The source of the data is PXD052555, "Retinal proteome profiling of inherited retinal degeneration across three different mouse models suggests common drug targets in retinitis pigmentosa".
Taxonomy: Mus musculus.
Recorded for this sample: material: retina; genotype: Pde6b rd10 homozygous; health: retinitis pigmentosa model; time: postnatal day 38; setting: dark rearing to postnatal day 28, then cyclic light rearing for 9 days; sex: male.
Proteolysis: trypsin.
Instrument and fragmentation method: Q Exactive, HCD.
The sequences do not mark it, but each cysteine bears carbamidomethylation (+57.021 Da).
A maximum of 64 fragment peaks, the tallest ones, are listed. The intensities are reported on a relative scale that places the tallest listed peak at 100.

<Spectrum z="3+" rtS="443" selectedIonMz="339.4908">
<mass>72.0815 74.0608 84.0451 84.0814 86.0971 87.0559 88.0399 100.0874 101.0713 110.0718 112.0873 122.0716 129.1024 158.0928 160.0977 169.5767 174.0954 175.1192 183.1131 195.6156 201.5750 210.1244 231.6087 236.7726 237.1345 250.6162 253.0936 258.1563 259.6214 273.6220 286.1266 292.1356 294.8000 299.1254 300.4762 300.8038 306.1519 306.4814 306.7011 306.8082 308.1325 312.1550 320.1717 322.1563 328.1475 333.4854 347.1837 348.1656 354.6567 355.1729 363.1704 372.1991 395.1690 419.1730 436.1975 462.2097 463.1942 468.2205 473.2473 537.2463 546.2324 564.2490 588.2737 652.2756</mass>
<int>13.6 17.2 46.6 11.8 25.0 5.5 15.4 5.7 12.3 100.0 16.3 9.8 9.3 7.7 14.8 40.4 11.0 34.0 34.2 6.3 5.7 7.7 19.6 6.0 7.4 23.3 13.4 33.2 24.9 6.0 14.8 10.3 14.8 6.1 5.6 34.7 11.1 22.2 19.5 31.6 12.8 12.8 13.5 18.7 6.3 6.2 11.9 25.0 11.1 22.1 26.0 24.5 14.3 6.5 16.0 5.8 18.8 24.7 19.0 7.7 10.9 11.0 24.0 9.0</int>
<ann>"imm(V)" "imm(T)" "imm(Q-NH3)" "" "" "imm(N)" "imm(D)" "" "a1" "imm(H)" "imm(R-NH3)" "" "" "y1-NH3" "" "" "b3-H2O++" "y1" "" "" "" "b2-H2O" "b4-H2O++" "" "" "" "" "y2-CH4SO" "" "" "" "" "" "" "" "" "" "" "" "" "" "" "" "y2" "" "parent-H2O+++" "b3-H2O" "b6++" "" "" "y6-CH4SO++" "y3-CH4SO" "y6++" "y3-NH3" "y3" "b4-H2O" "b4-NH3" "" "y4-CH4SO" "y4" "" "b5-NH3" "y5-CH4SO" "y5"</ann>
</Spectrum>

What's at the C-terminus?
Arginine, i.e. R.

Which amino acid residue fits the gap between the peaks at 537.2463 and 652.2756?
The gap comes to 115.0293. The residue that fits is aspartate (D), residue mass 115.0269.

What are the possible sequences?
{"QVHDTNM[Oxidation]R": "firm, 99%"}